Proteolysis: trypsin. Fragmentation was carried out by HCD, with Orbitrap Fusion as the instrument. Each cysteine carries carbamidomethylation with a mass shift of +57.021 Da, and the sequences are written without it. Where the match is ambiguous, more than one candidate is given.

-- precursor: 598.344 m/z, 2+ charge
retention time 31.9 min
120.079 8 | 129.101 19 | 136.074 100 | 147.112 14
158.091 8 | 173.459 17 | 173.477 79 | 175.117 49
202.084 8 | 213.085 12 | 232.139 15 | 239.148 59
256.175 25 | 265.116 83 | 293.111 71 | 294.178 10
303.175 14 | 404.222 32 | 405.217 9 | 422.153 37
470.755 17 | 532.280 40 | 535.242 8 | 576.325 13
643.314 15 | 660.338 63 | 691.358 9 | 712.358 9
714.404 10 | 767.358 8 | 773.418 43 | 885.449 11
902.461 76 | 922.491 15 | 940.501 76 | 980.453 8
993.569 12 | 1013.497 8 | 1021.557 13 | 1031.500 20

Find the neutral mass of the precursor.
Take the m/z, subtract 1.00728, multiply what remains by 2, and you get 1194.673 Da.

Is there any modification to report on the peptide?
No, nothing to report.

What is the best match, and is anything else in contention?
VRPEETPLVR
Confidence: secure, 99%

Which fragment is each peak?
940.501 is y8 | 239.148 is b2-NH3 | 175.117 is y1 | 256.175 is b2 | 470.755 is y8++ | 922.491 is b8 | 1021.557 is b9 | 993.569 is a9 | 714.404 is y6 | 712.358 is b6 | 158.091 is y1-NH3
Likely co-fragmented peptide: YEELQQTAGR [z=2] - 232.139 is y2 | 293.111 is b2 | 303.175 is y3 | 404.222 is y4 | 422.153 is b3 | 532.280 is y5 | 660.338 is y6 | 773.418 is y7 | 902.461 is y8 | 1031.500 is y9